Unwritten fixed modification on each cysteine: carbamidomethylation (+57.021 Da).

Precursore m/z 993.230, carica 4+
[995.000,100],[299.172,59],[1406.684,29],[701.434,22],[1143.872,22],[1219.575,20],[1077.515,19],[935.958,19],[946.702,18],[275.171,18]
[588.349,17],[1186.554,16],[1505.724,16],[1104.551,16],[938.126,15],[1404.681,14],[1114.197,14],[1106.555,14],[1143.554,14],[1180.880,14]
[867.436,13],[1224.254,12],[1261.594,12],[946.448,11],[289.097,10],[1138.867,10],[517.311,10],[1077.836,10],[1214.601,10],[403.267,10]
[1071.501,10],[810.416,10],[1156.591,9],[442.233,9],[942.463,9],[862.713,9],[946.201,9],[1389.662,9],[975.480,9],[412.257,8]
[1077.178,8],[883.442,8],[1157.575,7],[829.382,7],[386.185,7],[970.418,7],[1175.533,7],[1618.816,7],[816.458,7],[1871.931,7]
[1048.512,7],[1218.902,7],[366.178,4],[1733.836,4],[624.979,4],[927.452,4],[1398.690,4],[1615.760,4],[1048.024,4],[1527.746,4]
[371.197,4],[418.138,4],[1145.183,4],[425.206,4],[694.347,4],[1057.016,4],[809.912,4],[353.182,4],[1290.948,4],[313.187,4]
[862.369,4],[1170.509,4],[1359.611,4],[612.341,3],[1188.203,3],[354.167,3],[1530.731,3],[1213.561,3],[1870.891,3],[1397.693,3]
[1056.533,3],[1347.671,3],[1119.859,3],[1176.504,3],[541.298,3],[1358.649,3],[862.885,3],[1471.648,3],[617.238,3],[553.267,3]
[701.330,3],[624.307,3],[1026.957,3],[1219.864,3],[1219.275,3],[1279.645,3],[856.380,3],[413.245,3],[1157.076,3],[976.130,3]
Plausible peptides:
* VAQLEAQCQEPCKDTVQIHDITGKDCQDIANKGAK with an M+1 precursor	good, 90%
Molecular formula: C163H270N50O59S3; Monoisotopic mass: 3967.8826 Da; Matched intensity: 52%; Bonds covered: 22 of 34; From protein: Fibrinogen gamma chain (FGG, P02679); Location: 154-188; Species: Homo sapiens; Measured neutral mass: 3968.891 Da (M+1 peak); Order not shown by the fragments: V1-Q3, C8-E10, P11-D14, T15-V16, Q17-I18, C26-Q27, G33-K35
Peaks accounted for:
275.17,y3
289.10,internal QC
299.17,b3
313.19,internal AQL
366.18,internal IHD
386.19,internal PCK
403.27,y4
412.26,b4
418.14,internal CQE
442.23,internal AQLE
517.31,y5
541.30,b5
588.35,y6
612.34,b6
624.31,y17^3
694.35,y13-NH3^2
701.33,internal PCKDTV
701.43,y7
809.91,y15^2
810.42,y15^2 isotope
816.46,y8
829.38,b14^2
867.44,y16^2
927.45,y17-NH3^2
935.96,y17^2
938.13,y25^3
1048.02,y19-NH3^2
1056.53,y19^2
1077.18,y28^3
1077.52,y28^3 isotope
1104.55,y10
1119.86,y29^3
1143.55,y30^3
1156.59,y21^2
1186.55,y31^3
1219.58,y11
1224.25,y32^3
1347.67,y12
1397.69,y25-H2O^2
1404.68,y13
1406.68,y25^2
1505.72,y14
1618.82,y15
1733.84,y16
1870.89,y17

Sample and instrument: Taxon: Homo sapiens. Digestion: trypsin. Fragmentation by HCD.